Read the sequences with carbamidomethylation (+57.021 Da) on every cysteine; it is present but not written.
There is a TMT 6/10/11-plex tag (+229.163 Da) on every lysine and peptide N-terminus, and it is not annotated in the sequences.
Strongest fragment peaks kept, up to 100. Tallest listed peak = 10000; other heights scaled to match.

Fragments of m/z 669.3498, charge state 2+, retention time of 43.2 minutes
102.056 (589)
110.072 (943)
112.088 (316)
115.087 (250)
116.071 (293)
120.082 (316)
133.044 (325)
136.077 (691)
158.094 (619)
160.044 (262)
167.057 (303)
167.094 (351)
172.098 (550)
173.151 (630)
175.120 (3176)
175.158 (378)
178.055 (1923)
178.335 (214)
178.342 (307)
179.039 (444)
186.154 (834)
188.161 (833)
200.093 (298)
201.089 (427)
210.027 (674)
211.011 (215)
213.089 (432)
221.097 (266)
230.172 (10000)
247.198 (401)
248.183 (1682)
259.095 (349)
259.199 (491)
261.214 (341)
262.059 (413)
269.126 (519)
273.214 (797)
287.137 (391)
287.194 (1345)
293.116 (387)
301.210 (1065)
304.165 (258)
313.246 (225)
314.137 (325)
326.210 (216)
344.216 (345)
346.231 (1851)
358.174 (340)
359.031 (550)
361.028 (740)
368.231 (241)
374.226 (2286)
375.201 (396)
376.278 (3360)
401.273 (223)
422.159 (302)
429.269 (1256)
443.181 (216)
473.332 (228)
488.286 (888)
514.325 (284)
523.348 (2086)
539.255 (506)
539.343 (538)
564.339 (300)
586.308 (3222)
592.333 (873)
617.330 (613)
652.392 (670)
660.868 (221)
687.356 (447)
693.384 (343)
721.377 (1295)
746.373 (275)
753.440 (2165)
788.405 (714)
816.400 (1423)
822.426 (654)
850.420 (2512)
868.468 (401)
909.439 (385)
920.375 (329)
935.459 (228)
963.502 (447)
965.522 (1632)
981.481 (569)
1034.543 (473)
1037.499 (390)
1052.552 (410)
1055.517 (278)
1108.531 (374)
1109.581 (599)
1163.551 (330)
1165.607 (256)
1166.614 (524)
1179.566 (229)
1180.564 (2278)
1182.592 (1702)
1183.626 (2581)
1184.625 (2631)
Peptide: AQYEEIAQ[Deamidated]R
ID confidence: secure, 99%
Next best: none
Molecular formula: C55[13C]4H93N14[15N]O20
Precursor error: +1.8 ppm
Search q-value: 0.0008
Observed mass: 1336.685 Da
Assignments: 102.056 is imm. E, 112.088 is imm. R-NH3, 136.077 is imm. Y, 158.094 is y1-NH3, 175.120 is y1, 230.172 is intact tag, 273.214 is a1, 287.137 is y2-NH3, 301.210 is b1, 304.165 is y2, 358.174 is y3-NH3, 375.201 is y3, 401.273 is a2, 422.159 is YEE internal, 429.269 is b2, 488.286 is y4, 564.339 is a3, 592.333 is b3, 617.330 is y5, 693.384 is a4, 721.377 is b4, 746.373 is y6, 822.426 is a5, 850.420 is b5, 909.439 is y7, 963.502 is b6, 1034.543 is b7, 1037.499 is y8

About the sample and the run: The study's record names Homo sapiens and Rattus norvegicus. The protease used was trypsin. The spectra come from Orbitrap Fusion Lumos, and fragmentation was by HCD.